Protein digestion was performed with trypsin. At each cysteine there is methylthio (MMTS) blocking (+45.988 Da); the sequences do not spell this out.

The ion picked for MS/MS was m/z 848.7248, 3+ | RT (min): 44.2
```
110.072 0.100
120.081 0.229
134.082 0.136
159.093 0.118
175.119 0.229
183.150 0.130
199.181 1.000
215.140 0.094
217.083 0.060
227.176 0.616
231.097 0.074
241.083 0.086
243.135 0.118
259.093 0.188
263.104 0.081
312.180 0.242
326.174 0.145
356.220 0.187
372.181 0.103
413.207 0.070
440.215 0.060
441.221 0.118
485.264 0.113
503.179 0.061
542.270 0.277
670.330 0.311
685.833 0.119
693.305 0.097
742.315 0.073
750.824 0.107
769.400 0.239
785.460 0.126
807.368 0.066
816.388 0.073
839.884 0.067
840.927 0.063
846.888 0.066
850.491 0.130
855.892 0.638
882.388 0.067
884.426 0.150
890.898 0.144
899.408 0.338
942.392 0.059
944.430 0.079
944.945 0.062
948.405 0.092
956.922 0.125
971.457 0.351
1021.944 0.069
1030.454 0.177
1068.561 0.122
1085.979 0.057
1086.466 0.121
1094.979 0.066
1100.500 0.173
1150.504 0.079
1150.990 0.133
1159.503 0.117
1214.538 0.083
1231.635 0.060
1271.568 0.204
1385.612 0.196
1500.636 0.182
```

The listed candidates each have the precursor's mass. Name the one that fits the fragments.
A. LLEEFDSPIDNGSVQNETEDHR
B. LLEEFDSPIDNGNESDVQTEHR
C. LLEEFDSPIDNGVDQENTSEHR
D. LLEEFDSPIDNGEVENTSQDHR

B
Looking at matched b and y ions, we get 18 for A, 25 for B, 20 for C and 19 for D.

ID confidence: secure, 99%
Fragment assignments: 199.181 [a2], 855.892 [y15²⁺], 227.176 [b2], 971.457 [y8], 899.408 [y16²⁺], 670.330 [y5], 542.270 [y4], 312.180 [y2], 769.400 [y6], 120.081 [Imm-F], 175.119 [y1], 1271.568 [y11], 1385.612 [y12], 259.093 [internal EE], 356.220 [b3], 1500.636 [y13], 1030.454 [y18²⁺], 1100.500 [y9], 884.426 [y7], 326.174 [internal PID], 890.898 [y16-NH3²⁺], 1150.990 [y20-NH3²⁺], 956.922 [y17²⁺], 1086.466 [y19-NH3²⁺], 441.221 [y3], 243.135 [internal LE], 1159.503 [y20²⁺], 485.264 [b4], 750.824 [y13²⁺], 372.181 [internal LEE], 110.072 [Imm-H], 693.305 [y12²⁺], 215.140 [internal LE-CO], 948.405 [y17-NH3²⁺], 241.083 [internal EE-H2O], 1214.538 [y10], 263.104 [internal FD], 1150.504 [y20-H2O²⁺], 231.097 [internal TE], 816.388 [b7-H2O], 742.315 [y13-NH3²⁺], 413.207 [internal DSPI], 1021.944 [y18-NH3²⁺], 807.368 [y14²⁺], 846.888 [y15-H2O²⁺], 1094.979 [y19²⁺], 440.215 [internal PIDN], 217.083 [internal ES], 1085.979 [y19-H2O²⁺]